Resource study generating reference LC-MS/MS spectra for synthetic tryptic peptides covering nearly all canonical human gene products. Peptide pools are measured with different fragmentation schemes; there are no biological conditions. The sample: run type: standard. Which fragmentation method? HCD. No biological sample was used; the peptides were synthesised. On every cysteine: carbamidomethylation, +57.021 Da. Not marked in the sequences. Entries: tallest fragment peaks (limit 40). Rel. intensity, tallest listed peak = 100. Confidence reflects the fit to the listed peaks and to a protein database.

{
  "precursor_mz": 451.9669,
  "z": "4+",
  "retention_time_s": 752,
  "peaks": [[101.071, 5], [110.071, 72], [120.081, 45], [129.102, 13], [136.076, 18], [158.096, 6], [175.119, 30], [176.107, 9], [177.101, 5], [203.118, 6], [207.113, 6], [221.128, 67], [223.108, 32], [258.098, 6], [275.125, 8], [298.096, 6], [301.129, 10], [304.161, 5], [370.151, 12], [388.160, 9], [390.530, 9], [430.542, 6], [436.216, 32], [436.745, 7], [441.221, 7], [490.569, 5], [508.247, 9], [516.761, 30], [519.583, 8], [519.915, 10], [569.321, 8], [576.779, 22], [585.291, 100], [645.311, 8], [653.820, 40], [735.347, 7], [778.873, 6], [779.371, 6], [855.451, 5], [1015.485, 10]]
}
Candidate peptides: {"TFSYHHCFRKHER": "very strong"}
Elemental formula: C80H113N27O20S | Theoretical neutral mass: 1803.8376 Da | Error: +0.5 ppm | Share of listed intensity explained: 87% | Order not fixed by the main ion series: T1-F2, F8-R9
Peak assignments: 585.29 is y8++ | 110.07 is immonium H | 221.13 is a2 | 120.08 is immonium F | 653.82 is y9++ | 436.22 is y9+++ | 516.76 is y7++ | 175.12 is y1 | 576.78 is y8-NH3++ | 136.08 is immonium Y | 370.15 is SYH-H2O internal | 1015.49 is y7-NH3 | 519.92 is y11+++ 13C | 301.13 is YH internal | 390.53 is y8+++ | 508.25 is y7-NH3++ | 388.16 is SYH internal | 519.58 is y11+++ | 645.31 is y9-NH3++ | 275.13 is HH internal | 569.32 is y4 | 436.75 is y6++ | 441.22 is y3 | 735.35 is y10++ | 779.37 is y11++ 13C | 298.10 is HC internal | 778.87 is y11++ | 855.45 is y6-NH3 | 304.16 is y2 | 490.57 is y10+++